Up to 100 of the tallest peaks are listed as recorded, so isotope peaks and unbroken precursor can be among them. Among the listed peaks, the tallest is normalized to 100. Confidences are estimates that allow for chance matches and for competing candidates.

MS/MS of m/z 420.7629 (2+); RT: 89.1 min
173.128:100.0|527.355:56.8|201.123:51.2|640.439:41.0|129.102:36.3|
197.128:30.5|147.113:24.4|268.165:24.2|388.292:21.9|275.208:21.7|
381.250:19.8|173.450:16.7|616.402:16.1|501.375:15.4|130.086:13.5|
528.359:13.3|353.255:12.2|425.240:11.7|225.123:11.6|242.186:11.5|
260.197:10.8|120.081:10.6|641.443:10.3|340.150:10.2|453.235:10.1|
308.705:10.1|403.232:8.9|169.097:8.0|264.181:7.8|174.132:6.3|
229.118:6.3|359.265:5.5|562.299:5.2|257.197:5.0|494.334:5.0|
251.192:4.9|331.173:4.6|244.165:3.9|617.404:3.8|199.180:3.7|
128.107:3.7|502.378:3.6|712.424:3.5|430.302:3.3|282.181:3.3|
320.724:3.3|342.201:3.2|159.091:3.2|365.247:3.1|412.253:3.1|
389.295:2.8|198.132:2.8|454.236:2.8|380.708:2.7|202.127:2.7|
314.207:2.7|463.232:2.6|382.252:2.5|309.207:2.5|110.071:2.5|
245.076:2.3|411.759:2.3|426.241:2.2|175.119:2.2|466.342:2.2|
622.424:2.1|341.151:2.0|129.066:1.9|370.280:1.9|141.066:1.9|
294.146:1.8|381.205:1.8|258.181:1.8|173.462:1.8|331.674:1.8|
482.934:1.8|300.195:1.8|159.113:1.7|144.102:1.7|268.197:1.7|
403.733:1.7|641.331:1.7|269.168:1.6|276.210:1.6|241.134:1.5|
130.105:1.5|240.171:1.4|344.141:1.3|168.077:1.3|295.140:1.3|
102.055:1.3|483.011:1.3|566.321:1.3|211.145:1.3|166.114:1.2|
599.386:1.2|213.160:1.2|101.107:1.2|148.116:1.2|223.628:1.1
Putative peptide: (-17.03)-QLDLLKK
Estimated probability: 99%
Molecular formula: C39H69N9O11
Calculated mass: 839.5117 Da
Matched intensity: 36%
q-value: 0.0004
Ion assignments: 129.102: y1-18, 197.128: a2, 147.113: y1, 388.292: y3, 275.208: y2, 616.402: y5, 501.375: y4, 130.086: y1-17, 425.240: a4, 225.123: b2, 340.150: b3, 453.235: b4, 308.705: y5(2+), 257.197: y2-18, 251.192: y4(2+), 617.404: y5 isotope, 502.378: y4 isotope, 342.201: int(LDL), 365.247: y6(2+), 412.253: prec-17(2+), 389.295: y3 isotope, 198.132: a2 isotope, 454.236: b4 isotope, 309.207: y5(2+) isotope, 411.759: prec-18(2+), 426.241: a4 isotope, 341.151: b3 isotope, 370.280: y3-18, 258.181: y2-17, 300.195: y5-17(2+), 276.210: y2 isotope, 130.105: y1-18 isotope, 566.321: b5, 101.107: Imm-K, 148.116: y1 isotope
Likely co-fragmented peptide: SIIPAVIK, charge 2, m/z 420.78; its peaks: 201.123: b2, 260.197: y2, 314.207: b3, 359.265: y3, 430.302: y4, 527.355: y5, 640.439: y6

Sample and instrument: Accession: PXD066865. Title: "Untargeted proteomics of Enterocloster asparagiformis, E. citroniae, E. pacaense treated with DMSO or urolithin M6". The proteins were cleaved with trypsin. Analysis was carried out on Orbitrap Fusion.